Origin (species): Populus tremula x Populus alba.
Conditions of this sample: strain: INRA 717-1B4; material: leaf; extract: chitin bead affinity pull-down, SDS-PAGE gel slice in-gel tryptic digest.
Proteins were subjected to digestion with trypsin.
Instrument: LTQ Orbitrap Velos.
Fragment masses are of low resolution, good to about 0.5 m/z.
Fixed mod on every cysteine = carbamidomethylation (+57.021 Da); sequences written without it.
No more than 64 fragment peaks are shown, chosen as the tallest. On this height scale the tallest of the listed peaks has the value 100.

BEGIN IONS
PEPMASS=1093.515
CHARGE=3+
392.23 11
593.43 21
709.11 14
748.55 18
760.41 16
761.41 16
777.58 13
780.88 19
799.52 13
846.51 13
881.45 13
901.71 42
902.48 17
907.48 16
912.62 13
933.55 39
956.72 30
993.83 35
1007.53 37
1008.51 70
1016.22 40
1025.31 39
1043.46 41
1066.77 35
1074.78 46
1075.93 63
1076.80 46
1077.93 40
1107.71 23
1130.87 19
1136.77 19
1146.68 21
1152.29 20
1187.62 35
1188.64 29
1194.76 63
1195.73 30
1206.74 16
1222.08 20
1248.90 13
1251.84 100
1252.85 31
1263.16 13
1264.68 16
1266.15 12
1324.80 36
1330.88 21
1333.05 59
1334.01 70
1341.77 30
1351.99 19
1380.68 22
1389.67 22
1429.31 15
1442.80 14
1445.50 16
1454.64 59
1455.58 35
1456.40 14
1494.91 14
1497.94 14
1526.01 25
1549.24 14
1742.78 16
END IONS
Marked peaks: y4 392.23; y7 748.55; y9 933.55; y11 1107.71; y12 1194.76; y17 2+ 901.71; y19 2+ 1016.22; y21 2+ 1136.77; y23 2+ 1251.84; y24 2+ 1333.05; y26 2+ 1454.64; y27 2+ 1526.01; b6 777.58; b8 1007.53; b10 1248.90; b16 2+ 993.83; b17 2+ 1043.46; b22 2+ 1266.15; b23 2+ 1330.88; y18-H2O 2+ 956.72; y26-H2O 2+ 1445.50; b6-NH3 760.41; y12 isotope 1195.73
Sequence: DIE[+14.0157]NQYETQITQIEHEVSSSGQEVQSSAK
Probability: 0.60
Other candidates: D[+14.0157]IENQYETQITQIEHEVSSSGQEVQSSAK (0.30)
The fragments leave the site open.
Protein: Keratin, type I cytoskeletal 9 (KRT9, P35527) | Observed mass: 3277.523 Da